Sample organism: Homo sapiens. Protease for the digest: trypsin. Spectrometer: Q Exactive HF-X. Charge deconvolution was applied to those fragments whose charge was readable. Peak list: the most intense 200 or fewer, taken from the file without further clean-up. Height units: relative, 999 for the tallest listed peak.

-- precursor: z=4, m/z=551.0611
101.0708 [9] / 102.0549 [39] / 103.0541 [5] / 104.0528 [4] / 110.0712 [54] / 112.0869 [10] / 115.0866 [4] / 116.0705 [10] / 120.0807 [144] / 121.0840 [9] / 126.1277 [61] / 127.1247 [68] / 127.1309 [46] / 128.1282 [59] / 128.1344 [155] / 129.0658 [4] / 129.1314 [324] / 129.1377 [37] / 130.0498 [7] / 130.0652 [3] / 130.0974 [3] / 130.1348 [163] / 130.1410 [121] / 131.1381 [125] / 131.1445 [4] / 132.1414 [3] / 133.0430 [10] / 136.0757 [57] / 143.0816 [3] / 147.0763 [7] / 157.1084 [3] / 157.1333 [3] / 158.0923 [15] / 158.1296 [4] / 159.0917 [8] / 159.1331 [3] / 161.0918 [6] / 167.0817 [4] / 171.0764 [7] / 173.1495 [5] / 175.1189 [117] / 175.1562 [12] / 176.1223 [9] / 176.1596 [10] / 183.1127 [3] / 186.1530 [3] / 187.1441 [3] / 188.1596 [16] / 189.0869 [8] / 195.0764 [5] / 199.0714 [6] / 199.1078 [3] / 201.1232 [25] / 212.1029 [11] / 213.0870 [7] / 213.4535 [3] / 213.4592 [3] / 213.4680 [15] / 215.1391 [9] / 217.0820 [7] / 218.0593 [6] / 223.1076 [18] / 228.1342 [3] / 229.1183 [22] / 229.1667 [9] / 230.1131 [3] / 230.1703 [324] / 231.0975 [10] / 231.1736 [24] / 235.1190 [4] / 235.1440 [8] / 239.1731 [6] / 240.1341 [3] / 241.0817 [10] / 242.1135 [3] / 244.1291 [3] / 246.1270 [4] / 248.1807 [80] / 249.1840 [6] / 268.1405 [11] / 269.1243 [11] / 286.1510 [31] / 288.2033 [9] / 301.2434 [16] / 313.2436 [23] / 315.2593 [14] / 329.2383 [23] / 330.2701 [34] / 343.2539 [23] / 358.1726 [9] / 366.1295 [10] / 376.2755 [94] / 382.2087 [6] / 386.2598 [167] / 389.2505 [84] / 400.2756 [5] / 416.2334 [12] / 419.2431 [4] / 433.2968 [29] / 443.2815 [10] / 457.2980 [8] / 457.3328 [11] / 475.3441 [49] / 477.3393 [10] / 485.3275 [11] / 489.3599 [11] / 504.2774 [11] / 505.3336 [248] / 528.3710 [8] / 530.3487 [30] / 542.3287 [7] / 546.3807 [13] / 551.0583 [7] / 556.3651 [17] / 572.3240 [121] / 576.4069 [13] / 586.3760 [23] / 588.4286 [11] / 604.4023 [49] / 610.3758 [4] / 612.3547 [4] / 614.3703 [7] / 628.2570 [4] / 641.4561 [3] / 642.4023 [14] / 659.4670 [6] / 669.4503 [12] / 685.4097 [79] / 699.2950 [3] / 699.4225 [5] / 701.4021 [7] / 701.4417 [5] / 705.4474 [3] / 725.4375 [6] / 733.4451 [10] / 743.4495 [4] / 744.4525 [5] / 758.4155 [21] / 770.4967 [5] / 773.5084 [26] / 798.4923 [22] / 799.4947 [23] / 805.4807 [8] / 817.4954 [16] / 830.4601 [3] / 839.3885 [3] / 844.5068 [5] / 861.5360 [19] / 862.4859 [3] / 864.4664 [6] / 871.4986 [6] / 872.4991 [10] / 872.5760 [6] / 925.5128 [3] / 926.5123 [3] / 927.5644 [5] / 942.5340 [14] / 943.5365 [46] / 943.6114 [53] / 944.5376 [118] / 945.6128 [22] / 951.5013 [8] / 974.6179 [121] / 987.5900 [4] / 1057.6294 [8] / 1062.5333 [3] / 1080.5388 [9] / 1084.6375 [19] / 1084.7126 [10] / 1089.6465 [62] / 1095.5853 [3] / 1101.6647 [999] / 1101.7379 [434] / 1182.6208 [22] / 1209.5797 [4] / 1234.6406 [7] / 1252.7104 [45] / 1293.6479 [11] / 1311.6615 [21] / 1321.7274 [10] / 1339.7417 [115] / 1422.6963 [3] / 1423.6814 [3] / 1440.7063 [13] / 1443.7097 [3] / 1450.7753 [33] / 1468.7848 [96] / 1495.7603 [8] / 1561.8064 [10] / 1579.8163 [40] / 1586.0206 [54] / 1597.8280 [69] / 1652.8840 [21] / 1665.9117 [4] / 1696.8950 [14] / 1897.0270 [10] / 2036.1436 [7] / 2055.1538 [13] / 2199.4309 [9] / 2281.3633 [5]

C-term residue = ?
R, that is, arginine.

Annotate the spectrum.
102.0549 imm. E; 112.0869 imm. R-17; 120.0807 imm. F; 121.0840 imm. F iso1; 126.1277 reporter; 127.1247 reporter; 127.1309 reporter; 128.1282 reporter; 128.1344 reporter; 129.1314 reporter; 129.1377 reporter; 130.1348 reporter; 130.1410 reporter; 131.1381 reporter; 131.1445 reporter; 132.1414 reporter iso1; 136.0757 imm. Y; 157.1084 y1-18; 158.0923 y1-17; 175.1189 y1; 176.1223 y1 iso1; 230.1703 tag ion; 231.1736 tag ion iso1; 244.1291 y4-17^2; 288.2033 y2; 366.1295 internal SYD; 389.2505 y3; 477.3393 a2; 504.2774 y4; 505.3336 b2; 551.0583 prec^4; 576.4069 a3; 586.3760 internal K(tmt)VE; 604.4023 b3; 701.4021 internal DLK(tmt)D; 705.4474 a4; 733.4451 b4; 844.5068 y5-17; 861.5360 y5; 862.4859 b5; 974.6179 y6; 1089.6465 y7; 1252.7104 y8; 1321.7274 y9-18; 1339.7417 y9; 1450.7753 y10-18; 1468.7848 y10; 1579.8163 y11-18; 1597.8280 y11; 1696.8950 y12; 2036.1436 y13-18

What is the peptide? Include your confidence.
FK(tmt)VEESYDLK(tmt)DTLR (0.99)